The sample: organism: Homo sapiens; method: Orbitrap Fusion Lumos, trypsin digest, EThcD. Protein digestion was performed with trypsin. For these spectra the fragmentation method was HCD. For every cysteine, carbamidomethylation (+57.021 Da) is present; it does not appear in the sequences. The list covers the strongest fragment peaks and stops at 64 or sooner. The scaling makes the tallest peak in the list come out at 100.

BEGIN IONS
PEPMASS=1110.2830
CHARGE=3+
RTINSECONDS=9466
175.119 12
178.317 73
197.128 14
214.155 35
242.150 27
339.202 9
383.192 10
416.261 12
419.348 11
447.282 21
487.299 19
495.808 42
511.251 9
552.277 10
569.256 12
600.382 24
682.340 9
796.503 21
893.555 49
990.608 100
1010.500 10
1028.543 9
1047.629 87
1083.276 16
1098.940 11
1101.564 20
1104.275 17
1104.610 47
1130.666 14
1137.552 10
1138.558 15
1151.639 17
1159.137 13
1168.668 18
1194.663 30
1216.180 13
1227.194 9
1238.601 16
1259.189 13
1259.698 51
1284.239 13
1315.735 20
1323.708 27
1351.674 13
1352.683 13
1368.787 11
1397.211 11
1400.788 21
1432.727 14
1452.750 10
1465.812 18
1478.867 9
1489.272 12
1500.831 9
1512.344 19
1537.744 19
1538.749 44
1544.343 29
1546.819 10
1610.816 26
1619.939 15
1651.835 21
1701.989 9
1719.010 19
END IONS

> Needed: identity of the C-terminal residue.
R = arginine.

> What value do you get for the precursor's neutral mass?
From (m/z − 1.00728) × 3 we get 3327.827 Da.

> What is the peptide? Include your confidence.
* QLSAEGILSLRPQILVGTEEM[+15.9949]GPPPVLAQIR, 0.90
* QLSAEGILSLRPQLLVGTEEM[+15.9949]GPPPVLAQIR, 0.10
The I/L forms fit the peaks equally well.

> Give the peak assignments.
{"y1": 175.12, "int PV": 197.13, "a2": 214.16, "b2": 242.15, "int PQI": 339.20, "b4-NH3": 383.19, "y3": 416.26, "y8++": 447.28, "y4": 487.30, "y9++": 495.81, "b5-H2O": 511.25, "b6-NH3": 569.26, "y5": 600.38, "b7-NH3": 682.34, "y7": 796.50, "y8": 893.56, "y9": 990.61, "y10": 1047.63, "prec-H2O+++": 1104.28, "prec-NH3+++": 1104.61, "y11-CH4SO": 1130.67, "b11-NH3": 1151.64, "y21++": 1159.14, "b11": 1168.67, "y11": 1194.66, "y23-CH4SO++": 1227.19, "y23++": 1259.19, "y24++": 1315.74, "y12": 1323.71, "y26-CH4SO++": 1368.79, "y26++": 1400.79, "y13": 1452.75, "y28++": 1500.83, "y29-CH4SO++": 1512.34, "y29++": 1544.34, "y15-CH4SO": 1546.82, "y15": 1610.82, "b15": 1619.94, "b16-NH3": 1701.99, "b16": 1719.01}